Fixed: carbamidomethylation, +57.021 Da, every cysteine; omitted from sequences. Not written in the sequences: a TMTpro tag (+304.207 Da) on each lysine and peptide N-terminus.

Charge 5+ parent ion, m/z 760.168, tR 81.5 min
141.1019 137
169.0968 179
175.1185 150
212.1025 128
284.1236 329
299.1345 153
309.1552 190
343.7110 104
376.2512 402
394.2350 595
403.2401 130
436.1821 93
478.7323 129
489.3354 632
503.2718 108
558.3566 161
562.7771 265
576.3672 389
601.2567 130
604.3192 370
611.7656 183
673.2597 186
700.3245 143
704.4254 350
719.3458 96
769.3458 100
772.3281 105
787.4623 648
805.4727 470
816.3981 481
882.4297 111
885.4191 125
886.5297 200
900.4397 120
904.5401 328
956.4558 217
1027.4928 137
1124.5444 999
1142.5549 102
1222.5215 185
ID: ALSQTVPSSGTNGVSLPADCTGAVPAAS(+79.97)PDTAAWR
Match probability: 90%
Next best: -
Theoretical neutral mass: 3795.8100 Da
Cleavages seen: 12 of 34
Protein: Ran-binding protein 3 (RANBP3, Q9H6Z4)
Protein's organism: Homo sapiens
Order not shown by the fragments: P7-V24, P25-S28, A32-W34
Annotated peaks: internal-PA-CO = 141.1019 | internal-PA = 169.0968 | y1 = 175.1185 | internal-PAD = 284.1236 | b1 = 376.2512 | y9-H3PO4(2+) = 478.7323 | b2 = 489.3354 | y4 = 503.2718 | b3-H2O = 558.3566 | y11-H3PO4(2+) = 562.7771 | b3 = 576.3672 | y5 = 604.3192 | y11(2+) = 611.7656 | b4 = 704.4254 | y6 = 719.3458 | b5-H2O = 787.4623 | b5 = 805.4727 | y7 = 816.3981 | y8-H3PO4 = 885.4191 | b6-H2O = 886.5297 | b6 = 904.5401 | y9-H3PO4 = 956.4558 | y10-H3PO4 = 1027.4928 | y11-H3PO4 = 1124.5444 | y11 = 1222.5215

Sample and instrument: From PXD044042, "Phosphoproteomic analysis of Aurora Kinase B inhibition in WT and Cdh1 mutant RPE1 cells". Sample origin: Homo sapiens. Conditions of this sample: strain: RPE1; material: cells; tmt mix: wild type and Cdh1 mutant, barasertib and untreated. The protease used was trypsin. Recorded with HCD fragmentation (instrument: Orbitrap Eclipse).